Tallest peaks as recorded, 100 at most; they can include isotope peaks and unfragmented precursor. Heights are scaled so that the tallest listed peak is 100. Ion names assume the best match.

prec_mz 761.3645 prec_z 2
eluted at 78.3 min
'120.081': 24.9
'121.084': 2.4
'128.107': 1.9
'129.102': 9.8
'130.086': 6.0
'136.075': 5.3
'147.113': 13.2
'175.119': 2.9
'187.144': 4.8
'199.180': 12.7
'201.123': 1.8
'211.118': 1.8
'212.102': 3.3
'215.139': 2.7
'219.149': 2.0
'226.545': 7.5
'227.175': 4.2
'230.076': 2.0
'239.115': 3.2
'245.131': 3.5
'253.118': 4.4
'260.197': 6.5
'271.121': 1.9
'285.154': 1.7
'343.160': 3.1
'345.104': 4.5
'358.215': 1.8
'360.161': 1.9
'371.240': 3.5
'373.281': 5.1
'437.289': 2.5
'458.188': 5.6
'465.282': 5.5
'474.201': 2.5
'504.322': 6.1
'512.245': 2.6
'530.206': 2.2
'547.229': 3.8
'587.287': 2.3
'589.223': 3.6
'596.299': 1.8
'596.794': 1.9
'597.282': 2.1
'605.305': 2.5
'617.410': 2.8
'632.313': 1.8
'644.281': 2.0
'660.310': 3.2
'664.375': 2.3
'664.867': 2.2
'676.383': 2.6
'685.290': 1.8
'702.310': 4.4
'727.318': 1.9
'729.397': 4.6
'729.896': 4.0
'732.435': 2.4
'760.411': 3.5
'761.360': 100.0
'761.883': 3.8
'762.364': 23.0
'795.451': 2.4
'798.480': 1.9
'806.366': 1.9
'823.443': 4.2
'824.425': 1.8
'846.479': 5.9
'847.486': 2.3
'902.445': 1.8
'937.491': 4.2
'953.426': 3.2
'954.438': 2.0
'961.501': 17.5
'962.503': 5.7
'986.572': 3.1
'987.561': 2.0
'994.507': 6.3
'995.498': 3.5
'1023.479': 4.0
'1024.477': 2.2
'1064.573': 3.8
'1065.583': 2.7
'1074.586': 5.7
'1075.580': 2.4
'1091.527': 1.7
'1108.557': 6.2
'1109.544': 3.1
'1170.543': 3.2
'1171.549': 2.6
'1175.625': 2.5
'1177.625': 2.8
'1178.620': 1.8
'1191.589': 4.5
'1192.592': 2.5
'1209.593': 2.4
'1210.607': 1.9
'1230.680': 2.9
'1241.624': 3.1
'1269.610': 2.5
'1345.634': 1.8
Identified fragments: 120.081 [immonium F]; 121.084 [immonium F+i]; 136.075 [immonium Y]; 253.118 [y2]; 271.121 [b2-NH3]; 512.245 [b9^2]; 685.290 [y6-H2O]; 761.360 [p^2]; 1023.479 [b9]; 1024.477 [b9+i]; 1170.543 [b10]; 1171.549 [b10+i]; 1241.624 [a11]; 1269.610 [b11]
Top hit: MRPITYGM(ox)GFVFS (prob. 40%)

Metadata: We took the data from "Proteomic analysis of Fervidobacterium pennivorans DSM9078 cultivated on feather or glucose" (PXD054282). The sample was obtained from Fervidobacterium pennivorans DSM 9078. Cleavage enzyme: trypsin. MS/MS acquired on Orbitrap Exploris 480.